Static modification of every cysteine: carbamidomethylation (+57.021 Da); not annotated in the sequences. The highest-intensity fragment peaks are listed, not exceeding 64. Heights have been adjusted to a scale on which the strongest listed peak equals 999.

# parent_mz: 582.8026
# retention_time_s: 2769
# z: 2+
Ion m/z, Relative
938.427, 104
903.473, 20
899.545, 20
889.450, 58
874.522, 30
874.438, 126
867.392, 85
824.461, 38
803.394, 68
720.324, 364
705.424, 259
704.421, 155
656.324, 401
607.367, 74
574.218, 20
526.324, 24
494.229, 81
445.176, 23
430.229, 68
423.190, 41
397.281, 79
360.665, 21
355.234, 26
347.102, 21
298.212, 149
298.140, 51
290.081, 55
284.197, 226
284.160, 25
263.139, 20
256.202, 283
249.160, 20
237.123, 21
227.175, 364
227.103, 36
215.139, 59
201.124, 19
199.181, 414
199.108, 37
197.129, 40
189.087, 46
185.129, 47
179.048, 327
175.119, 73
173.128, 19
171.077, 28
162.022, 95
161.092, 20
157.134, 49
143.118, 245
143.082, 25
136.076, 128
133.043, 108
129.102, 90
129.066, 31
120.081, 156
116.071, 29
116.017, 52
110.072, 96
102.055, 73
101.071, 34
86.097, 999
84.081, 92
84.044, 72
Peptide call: LLAFPEAM(ox)EK, 99%
Monoisotopic mass: 1163.5896 Da
Error: +0.9 ppm
Backbone bonds with an ion: 6 of 9
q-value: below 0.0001
Protein match: ATPase ASNA1 homolog (A0A3Q0KVB9)
Protein positions: 158-167
Organism: Schistosoma mansoni
Order not shown by the fragments: P5-E6, E9-K10
Fragment annotation: 86.097 = imm(L/I) | 199.181 = a2 | 656.324 = y6-CH4SO | 227.175 = b2 | 720.324 = y6 | 120.081 = imm(F) | 298.212 = b3 | 938.427 = y8 | 84.081 = imm(K-NH3) | 129.102 = y1-H2O | 867.392 = y7 | 494.229 = y4 | 102.055 = imm(E) | 84.044 = imm(E-H2O) | 803.394 = y7-CH4SO | 430.229 = y4-CH4SO | 889.450 = b8 | 298.140 = internal-PEA | 157.134 = internal-LA-CO | 185.129 = internal-LA | 423.190 = y3 | 199.108 = internal-PE-CO | 227.103 = internal-PE | 445.176 = internal-PEAM(ox) | 360.665 = y6++ | 574.218 = internal-PEAM(ox)E

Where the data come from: The sample comes from Schistosoma mansoni. Sample conditions: material: esophageal fragment; time: adult, 45 days after mouse infection. Peptides were produced with trypsin as the protease.